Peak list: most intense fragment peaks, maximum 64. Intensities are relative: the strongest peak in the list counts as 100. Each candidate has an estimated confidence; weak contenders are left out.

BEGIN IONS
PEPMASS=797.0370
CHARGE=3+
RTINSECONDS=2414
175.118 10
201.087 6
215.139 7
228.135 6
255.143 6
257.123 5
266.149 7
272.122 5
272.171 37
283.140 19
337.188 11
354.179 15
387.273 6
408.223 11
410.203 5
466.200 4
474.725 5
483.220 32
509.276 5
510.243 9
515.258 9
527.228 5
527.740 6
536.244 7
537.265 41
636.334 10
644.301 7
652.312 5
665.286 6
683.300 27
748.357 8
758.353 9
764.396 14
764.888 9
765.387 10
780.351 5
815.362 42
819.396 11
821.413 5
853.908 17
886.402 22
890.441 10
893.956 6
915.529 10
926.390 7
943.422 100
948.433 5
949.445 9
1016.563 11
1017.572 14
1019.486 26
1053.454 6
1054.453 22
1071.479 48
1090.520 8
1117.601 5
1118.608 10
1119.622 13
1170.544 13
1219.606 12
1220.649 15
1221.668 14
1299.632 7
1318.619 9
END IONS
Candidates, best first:
1) EAPGQAEPPAAAEVQGAGNENEPR - 98%
Monoisotopic mass: 2388.0942 Da
Mass error: -2.1 ppm
Intensity explained: 68%
Bonds covered: 16 of 23
Protein's organism: Homo sapiens
Measured neutral mass: 2388.089 Da
Specificity: one end was not made by the enzyme
Residues the ladder does not order: E1-A2, P3-Q5, A6-E7, P9-A10, G18-N19, N21-E22
Labelled peaks: 175.118 (y(1)+), 201.087 (b(2)+), 228.135 (int. VQ), 255.143 (y(2)-NH3+), 257.123 (int. GQA), 266.149 (int. PPA), 272.122 (int. AAE), 272.171 (y(2)+), 283.140 (int. PGQ), 337.188 (int. PPAA), 354.179 (int. APGQ), 408.223 (int. PPAAA), 483.220 (b(5)+), 515.258 (y(4)+), 536.244 (y(10)++), 537.265 (int. PPAAAE), 644.301 (y(5)+), 665.286 (b(7)-H2O+), 683.300 (b(7)+), 780.351 (b(8)+), 815.362 (y(7)+), 853.908 (y(17)++), 886.402 (y(8)+), 926.390 (y(9)-NH3+), 943.422 (y(9)+), 948.433 (b(10)+), 1019.486 (b(11)+), 1054.453 (y(10)-NH3+), 1071.479 (y(10)+), 1090.520 (b(12)+), 1170.544 (y(11)+), 1318.619 (b(14)+)

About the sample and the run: The sample under study is from Homo sapiens. Sample conditions: material: retinal pigment epithelium, organelle-enriched fraction; clinical group: early AMD (Minnesota Grading System stage 2). Cleaved with trypsin. The experiment used Orbitrap Fusion Lumos as its mass spectrometer.